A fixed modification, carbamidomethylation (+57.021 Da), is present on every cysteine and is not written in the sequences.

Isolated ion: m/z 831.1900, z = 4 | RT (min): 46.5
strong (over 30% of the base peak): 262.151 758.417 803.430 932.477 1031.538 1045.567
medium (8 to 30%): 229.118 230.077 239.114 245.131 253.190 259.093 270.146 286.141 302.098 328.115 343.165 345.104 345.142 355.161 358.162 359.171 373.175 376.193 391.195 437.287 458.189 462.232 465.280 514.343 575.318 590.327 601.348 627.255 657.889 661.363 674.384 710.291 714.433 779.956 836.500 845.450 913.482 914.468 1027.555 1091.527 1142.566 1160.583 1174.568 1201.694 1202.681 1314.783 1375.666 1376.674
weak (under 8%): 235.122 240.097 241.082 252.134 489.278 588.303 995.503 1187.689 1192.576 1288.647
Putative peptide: NEARAVKAFQTFLGKADVSQEVEEVLAESR
Match probability: 0.90
Runners-up: none found
Modifications: none; Calculated mass: 3320.7001 Da; Bond coverage: 11 of 29; From protein: Solute carrier family 2, facilitated glucose transporter member 9 (SLC2A9, Q9NRM0); Organism: Homo sapiens; Precursor neutral mass: 3320.731 Da
Peak labels: y2 at 262.151 | y3 at 391.195 | y4 at 462.232 | y5 at 575.318 | y6 at 674.384 | y7 at 803.430 | y8 at 932.477 | y9 at 1031.538 | y10 at 1160.583 | y11 at 1288.647 | y12 at 1375.666 | y8-H2O at 914.468 | y10-H2O at 1142.566 | b14-H2O++ at 758.417 | EV internal at 229.118 | EE-H2O internal at 241.082 | EE internal at 259.093 | ADV internal at 286.141 | SQE internal at 345.142 | EVE internal at 358.162 | ADVS internal at 373.175 | y12 M+1 at 1376.674

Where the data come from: Taxonomy: Homo sapiens. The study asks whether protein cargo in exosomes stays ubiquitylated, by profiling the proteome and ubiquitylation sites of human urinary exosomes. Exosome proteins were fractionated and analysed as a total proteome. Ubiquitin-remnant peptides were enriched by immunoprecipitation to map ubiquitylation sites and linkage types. The sample: material: urinary exosomes. MS/MS fragmentation: HCD.